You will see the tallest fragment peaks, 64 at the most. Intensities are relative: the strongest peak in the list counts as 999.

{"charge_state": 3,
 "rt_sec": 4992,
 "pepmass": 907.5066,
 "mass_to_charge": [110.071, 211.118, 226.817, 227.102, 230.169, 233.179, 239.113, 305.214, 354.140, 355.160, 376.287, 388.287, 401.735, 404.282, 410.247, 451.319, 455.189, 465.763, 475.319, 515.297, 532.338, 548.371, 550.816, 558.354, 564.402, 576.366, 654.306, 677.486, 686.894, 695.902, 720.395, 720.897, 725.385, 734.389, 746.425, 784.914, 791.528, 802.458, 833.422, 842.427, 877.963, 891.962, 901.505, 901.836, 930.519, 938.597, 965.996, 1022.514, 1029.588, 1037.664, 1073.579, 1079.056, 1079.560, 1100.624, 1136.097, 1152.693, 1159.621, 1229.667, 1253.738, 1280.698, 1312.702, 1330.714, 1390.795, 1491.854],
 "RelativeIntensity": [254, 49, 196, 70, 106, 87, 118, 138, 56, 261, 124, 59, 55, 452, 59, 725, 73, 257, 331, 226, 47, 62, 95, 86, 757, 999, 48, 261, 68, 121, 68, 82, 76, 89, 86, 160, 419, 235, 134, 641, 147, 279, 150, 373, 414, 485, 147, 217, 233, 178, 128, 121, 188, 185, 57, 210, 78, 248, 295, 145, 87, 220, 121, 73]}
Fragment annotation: y1 = 451.32 | y2 = 564.40 | y3 = 677.49 | y4 = 791.53 | y5 = 938.60 | y6 = 1037.66 | y7 = 1152.69 | y8 = 1253.74 | y9 = 1390.80 | y9^2 = 695.90 | y10 = 1491.85 | y10^2 = 746.43 | b1 = 404.28 | b2 = 475.32 | b3 = 576.37 | b5 = 802.46 | b6 = 930.52 | b7 = 1029.59 | b8 = 1100.62 | b9 = 1229.67 | b10 = 1330.71 | b11^2 = 734.39 | b12^2 = 784.91 | b13^2 = 842.43 | b14^2 = 891.96 | b16^2 = 1022.51 | b17^2 = 1079.06 | y9-H2O^2 = 686.89 | b3-H2O = 558.35 | b10-H2O = 1312.70 | b11-H2O^2 = 725.39 | b13-H2O^2 = 833.42 | a1 = 376.29 | a3 = 548.37 | p-H2O^3 = 901.51 | p-NH3^3 = 901.84 | int. TH-CO = 211.12 | int. PE = 227.10 | int. TH = 239.11 | int. HTD = 354.14 | int. PEQ = 355.16 | int. THTD = 455.19 | int. PEQVAE = 654.31 | H immonium = 110.07 | intact tag = 305.21 | b17^2 isotope = 1079.56
Candidate peptides:
1. (+304.21)-VATPEQVAETHTDVFNILK(+304.21) [very high, 99%]
Modifications: a TMTpro tag on the N-terminus and a TMTpro tag on K19
Theoretical neutral mass: 2719.5042 Da
Matched intensity: 84%
Bonds covered: 17 of 18
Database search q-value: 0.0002
Protein: Triosephosphate isomerase (tpiA, Q6MP18)
Order not shown by the fragments: P4-E5

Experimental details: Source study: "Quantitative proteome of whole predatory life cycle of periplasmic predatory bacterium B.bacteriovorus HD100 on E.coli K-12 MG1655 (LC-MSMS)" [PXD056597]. Species sampled: Bdellovibrio bacteriovorus HD100. Protease used: trypsin. The mass spectrometer used for acquisition was Orbitrap Fusion Lumos.